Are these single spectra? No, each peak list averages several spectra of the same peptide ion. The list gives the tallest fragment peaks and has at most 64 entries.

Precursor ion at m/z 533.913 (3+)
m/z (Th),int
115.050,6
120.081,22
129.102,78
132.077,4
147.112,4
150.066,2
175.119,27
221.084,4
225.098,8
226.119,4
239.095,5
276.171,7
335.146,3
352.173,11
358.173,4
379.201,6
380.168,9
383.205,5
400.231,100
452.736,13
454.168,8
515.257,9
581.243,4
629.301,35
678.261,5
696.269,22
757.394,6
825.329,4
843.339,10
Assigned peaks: 175.119 -> y1; 400.231 -> y3; 515.257 -> y4; 629.301 -> y5; 757.394 -> y6; 379.201 -> y6^2+; 452.736 -> y7^2+; 115.050 -> b2; 380.168 -> b4; 581.243 -> b7; 696.269 -> b8; 843.339 -> b9; 383.205 -> y3-NH3; 225.098 -> b3-H2O; 678.261 -> b8-H2O; 825.329 -> b9-H2O; 352.173 -> a4; 226.119 -> PQ internal; 276.171 -> FK internal; 358.173 -> KND internal; 120.081 -> F immonium
Top hit: GGQHSGGN(deam)FKNDPQR
Conf.: very strong, 99%
PTMs: deamidation on N8
Chemical formula: C65H98N24O24
Monoisotopic mass: 1598.7186 Da
Cleavages seen: 9 of 14
Order not fixed by the main ion series: Q3-H4, S5-G7, P13-Q14

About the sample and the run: Sample from Escherichia coli. Fragmentation used: HCD.